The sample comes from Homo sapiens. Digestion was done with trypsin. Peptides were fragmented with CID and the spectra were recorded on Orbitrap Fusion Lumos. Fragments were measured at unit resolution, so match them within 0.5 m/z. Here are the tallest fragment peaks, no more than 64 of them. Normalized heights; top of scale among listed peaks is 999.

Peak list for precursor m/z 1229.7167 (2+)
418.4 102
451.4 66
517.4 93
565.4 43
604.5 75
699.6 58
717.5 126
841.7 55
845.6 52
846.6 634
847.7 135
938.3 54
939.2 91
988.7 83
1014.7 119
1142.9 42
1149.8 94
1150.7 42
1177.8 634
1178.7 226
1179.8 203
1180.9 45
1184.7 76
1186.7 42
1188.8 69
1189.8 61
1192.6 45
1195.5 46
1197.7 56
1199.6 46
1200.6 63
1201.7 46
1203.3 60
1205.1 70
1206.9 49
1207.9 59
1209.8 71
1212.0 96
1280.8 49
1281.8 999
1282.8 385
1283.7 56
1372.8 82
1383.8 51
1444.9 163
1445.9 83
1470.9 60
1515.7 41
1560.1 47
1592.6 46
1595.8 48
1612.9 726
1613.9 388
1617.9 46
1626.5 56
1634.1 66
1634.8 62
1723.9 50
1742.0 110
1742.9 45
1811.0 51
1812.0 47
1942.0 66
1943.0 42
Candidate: (tmtpro)-IVSLEPAYPPVFYLNK(tmtpro)
Probability correct: 0.99
Modified residues: a TMTpro tag on the N-terminus and a TMTpro tag on K16
Error: +0.8 ppm
Share of listed intensity explained: 73%
Cleavages seen: 12 of 15
Protein: Desmoglein-2 (DSG2, Q14126)
Residues the ladder does not order: P6-A7, P10-V11, Y13-L14
Matched peaks:
451.4 → y1+
565.4 → y2+
841.7 → y4+
988.7 → y5+
1184.7 → y7+
1281.8 → y8+
1444.9 → y9+
1612.9 → y11+
1742.0 → y12+
1942.0 → y14+
418.4 → b1+
517.4 → b2+
604.5 → b3+
717.5 → b4+
846.6 → b5+
1014.7 → b7+
1177.8 → b8+
1470.9 → b11+
1617.9 → b12+
699.6 → b4-H2O+
1149.8 → a8+
847.7 → b5+ isotope
1178.7 → b8+ isotope
1282.8 → y8+ isotope
1445.9 → y9+ isotope
1613.9 → y11+ isotope
1742.9 → y12+ isotope
1943.0 → y14+ isotope